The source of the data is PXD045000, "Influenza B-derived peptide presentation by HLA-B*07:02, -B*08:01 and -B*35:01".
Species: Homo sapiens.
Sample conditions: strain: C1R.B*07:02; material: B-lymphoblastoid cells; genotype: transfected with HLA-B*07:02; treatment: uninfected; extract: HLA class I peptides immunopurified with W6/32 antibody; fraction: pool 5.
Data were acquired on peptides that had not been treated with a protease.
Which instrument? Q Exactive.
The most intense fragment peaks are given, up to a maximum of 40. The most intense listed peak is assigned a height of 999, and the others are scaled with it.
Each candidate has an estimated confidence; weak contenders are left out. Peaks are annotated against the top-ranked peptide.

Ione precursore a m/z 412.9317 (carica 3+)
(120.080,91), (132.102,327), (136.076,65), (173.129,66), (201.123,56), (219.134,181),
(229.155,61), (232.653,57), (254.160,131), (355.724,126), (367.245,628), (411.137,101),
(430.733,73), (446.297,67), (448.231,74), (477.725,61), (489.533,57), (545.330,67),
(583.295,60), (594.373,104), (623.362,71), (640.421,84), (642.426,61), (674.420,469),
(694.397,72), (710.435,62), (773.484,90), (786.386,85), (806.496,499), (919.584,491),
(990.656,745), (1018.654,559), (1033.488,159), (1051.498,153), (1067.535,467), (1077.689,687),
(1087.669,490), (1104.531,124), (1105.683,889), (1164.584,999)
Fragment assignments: 132.102 y1, 201.123 y2-H2O, 219.134 y2, 232.653 b4++, 254.160 b2, 367.245 b3, 674.420 y6, 773.484 y7, 806.496 b7, 919.584 b8, 990.656 a9, 1018.654 b9, 1077.689 a10, 1087.669 b10-H2O, 1105.683 b10
Sequences that fit: {"RPLPVSRLVSL": "confident"}
Formula: C56H101N17O14 | Calculated mass: 1235.7714 Da | Mass error: +1.5 ppm | Matched intensity: 65% | Backbone bonds with an ion: 8 of 10 | From protein: Proteasome subunit alpha type-1 (PSMA1, P25786) | Position in protein: 101-111 | Species: Homo sapiens